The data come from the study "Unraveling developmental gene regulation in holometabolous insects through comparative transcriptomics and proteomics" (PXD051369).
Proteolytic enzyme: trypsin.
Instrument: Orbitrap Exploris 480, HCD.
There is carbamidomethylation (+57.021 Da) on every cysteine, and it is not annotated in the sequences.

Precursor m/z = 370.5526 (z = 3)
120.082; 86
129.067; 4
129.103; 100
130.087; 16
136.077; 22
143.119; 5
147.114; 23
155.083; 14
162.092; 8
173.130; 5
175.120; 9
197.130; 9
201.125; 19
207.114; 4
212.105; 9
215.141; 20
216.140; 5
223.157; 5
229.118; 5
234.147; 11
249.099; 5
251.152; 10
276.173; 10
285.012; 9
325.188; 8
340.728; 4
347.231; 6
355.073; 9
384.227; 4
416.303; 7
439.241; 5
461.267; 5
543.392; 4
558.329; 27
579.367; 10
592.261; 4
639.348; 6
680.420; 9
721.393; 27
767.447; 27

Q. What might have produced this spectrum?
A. IFKYPNLSK
Posterior probability: 0.99
Other contenders: -

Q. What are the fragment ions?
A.
ion	m/z
y1	147.11
y2	234.15
y3	347.23
y5	558.33
y6	721.39
b5++	325.19
y1-H2O	129.10
y1-NH3	130.09
internal LS-CO	173.13
internal LS	201.13
internal PN	212.11
internal FK	276.17
Imm-F	120.08
Imm-Y	136.08

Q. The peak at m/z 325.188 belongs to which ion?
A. The ion b5++ gives the peak at m/z 325.188; it corresponds to the first 5 residues (IFKYP), charge 2+.

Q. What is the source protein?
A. Carboxylic ester hydrolase (Bmcce-7, E1CGA6), residues 462 to 470.